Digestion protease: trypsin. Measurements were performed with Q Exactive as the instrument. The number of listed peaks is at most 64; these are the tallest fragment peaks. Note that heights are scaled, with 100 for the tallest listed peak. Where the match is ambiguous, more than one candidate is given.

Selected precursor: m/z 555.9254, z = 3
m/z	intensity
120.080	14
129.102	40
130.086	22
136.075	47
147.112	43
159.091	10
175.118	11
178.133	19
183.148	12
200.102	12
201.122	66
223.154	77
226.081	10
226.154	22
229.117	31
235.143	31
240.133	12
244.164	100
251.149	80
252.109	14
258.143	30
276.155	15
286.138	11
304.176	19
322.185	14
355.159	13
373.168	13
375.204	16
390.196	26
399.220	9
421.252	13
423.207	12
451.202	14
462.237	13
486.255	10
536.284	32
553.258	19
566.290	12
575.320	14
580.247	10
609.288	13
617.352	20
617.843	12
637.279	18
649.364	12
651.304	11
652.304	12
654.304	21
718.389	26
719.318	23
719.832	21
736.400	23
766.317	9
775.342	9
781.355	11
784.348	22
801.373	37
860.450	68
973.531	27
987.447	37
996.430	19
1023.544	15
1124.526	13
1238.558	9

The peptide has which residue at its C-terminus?
K (lysine).

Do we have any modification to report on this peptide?
The answer is no.

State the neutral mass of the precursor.
The value is 1664.754 Da, the product of (m/z − 1.00728) and 3.

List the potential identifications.
VEAQNHWFTYNEK
How sure: 0.99
Runners-up: -

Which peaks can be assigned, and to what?
120.080 = imm(F) | 129.102 = y1-H2O | 130.086 = y1-NH3 | 136.075 = imm(Y) | 147.112 = y1 | 159.091 = imm(W) | 201.122 = a2 | 229.117 = b2 | 258.143 = y2-H2O | 276.155 = y2 | 373.168 = y3-NH3 | 390.196 = y3 | 451.202 = internal AQNH | 553.258 = y4 | 637.279 = y5-NH3 | 654.304 = y5 | 719.318 = y11^2+ | 775.342 = y12-NH3^2+ | 784.348 = y6-NH3 | 801.373 = y6 | 987.447 = y7 | 1124.526 = y8 | 1238.558 = y9
Likely interfering peptide: HLAVDISMPK, 2+, precursor 555.80. Ions: 244.164 = y2 | 251.149 = b2 | 322.185 = b3 | 375.204 = y3 | 421.252 = b4 | 462.237 = y4 | 536.284 = b5 | 575.320 = y5 | 649.364 = b6 | 736.400 = b7 | 860.450 = y8 | 973.531 = y9